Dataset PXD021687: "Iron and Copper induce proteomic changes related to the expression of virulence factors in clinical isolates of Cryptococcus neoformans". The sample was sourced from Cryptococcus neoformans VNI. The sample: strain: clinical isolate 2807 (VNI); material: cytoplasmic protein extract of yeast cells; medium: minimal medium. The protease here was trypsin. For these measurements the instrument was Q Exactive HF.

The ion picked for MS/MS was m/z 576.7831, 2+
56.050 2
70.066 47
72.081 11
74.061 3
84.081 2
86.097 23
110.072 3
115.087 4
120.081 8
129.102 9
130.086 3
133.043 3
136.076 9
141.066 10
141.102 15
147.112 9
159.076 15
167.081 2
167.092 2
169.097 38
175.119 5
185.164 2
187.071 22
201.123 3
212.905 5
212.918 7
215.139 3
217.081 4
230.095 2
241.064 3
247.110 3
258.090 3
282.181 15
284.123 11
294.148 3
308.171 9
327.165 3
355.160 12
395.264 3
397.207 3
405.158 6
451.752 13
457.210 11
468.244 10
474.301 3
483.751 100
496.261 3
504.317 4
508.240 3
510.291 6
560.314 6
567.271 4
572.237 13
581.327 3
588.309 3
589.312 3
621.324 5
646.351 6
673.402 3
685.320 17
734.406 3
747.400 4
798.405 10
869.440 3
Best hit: ADPALLDYM[+15.9949]K
Match probability: 99%
PTMs: oxidation on M9; Elemental formula: C51H81N11O17S; Mass error: -1.4 ppm; Intensity explained: 76%; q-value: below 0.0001; Protein's organism: Cryptococcus neoformans; Measured neutral mass: 1151.552 Da; Stretches of unproven order: A1-D2
Explained peaks:
56.050 2 ?
70.066 47 immonium P
72.081 11 ?
74.061 3 ?
84.081 2 immonium K-NH3
86.097 23 immonium L/I
110.072 3 ?
115.087 4 ?
120.081 8 ?
129.102 9 y1-H2O+
130.086 3 y1-NH3+
133.043 3 ?
136.076 9 immonium Y
141.066 10 ?
141.102 15 internal-PA-CO
147.112 9 y1+
159.076 15 a2+
167.081 2 ?
167.092 2 ?
169.097 38 internal-PA
175.119 5 ?
185.164 2 ?
187.071 22 b2+
201.123 3 ?
212.905 5 ?
212.918 7 ?
215.139 3 ?
217.081 4 ?
230.095 2 ?
241.064 3 ?
247.110 3 ?
258.090 3 ?
282.181 15 internal-PAL
284.123 11 b3+
294.148 3 y2+
308.171 9 ?
327.165 3 a4+
355.160 12 b4+
395.264 3 internal-PALL
397.207 3 internal-DPAL
405.158 6 ?
451.752 13 y8-CH4SO++
457.210 11 y3+
468.244 10 b5+
474.301 3 ?
483.751 100 y8++
496.261 3 ?
504.317 4 ?
508.240 3 y4-CH4SO+
510.291 6 internal-PALLD
560.314 6 ?
567.271 4 ?
572.237 13 y4+
581.327 3 b6+
588.309 3 ?
589.312 3 ?
621.324 5 y5-CH4SO+
646.351 6 ?
673.402 3 ?
685.320 17 y5+
734.406 3 y6-CH4SO+
747.400 4 ?
798.405 10 y6+
869.440 3 y7+
Likely also present: C[+57.0215]PFTGDVSIR [z=2] - 175.119: y1+ | 258.090: b2+ | 405.158: b3+ | 474.301: y4+ | 646.351: y6+ | 747.400: y7+